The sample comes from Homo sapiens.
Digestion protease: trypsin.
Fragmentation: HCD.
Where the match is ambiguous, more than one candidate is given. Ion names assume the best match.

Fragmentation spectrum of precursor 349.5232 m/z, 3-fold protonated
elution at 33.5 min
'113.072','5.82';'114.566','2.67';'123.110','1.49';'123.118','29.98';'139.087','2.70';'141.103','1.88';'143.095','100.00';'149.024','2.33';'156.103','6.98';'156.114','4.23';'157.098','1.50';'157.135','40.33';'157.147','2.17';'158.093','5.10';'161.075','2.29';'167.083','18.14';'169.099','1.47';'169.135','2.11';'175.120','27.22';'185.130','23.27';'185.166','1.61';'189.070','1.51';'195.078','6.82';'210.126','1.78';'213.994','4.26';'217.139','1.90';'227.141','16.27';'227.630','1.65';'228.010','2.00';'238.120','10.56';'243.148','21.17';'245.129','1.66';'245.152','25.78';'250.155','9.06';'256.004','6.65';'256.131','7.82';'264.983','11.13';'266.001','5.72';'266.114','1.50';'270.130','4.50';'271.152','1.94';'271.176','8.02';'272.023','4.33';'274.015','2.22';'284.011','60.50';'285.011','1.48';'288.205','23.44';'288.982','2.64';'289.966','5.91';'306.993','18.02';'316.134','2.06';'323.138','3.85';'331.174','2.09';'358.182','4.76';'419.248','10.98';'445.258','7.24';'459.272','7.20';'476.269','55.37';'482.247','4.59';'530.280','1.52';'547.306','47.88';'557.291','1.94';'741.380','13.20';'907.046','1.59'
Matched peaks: 175.120 -> y1; 288.205 -> y2; 419.248 -> y3; 210.126 -> y3(2+); 476.269 -> y4; 547.306 -> y5; 185.130 -> b2; 158.093 -> y1-NH3; 271.176 -> y2-NH3; 530.280 -> y5-NH3; 482.247 -> b5-H2O; 157.135 -> a2; 238.120 -> internal SPA-H2O; 256.131 -> internal SPA; 316.134 -> internal MSP
Candidates, best first:
1. ALMSPAGMLR - 99%
Modifications: none
Formula: C44H79N13O12S2
Calculated mass: 1045.5413 Da
Precursor mass error: +6.2 ppm
Share of listed intensity explained: 38%
From protein: ICOS ligand (ICOSLG, O75144)
Protein positions: 84-93
Stretches of unproven order: A1-L2, M3-P5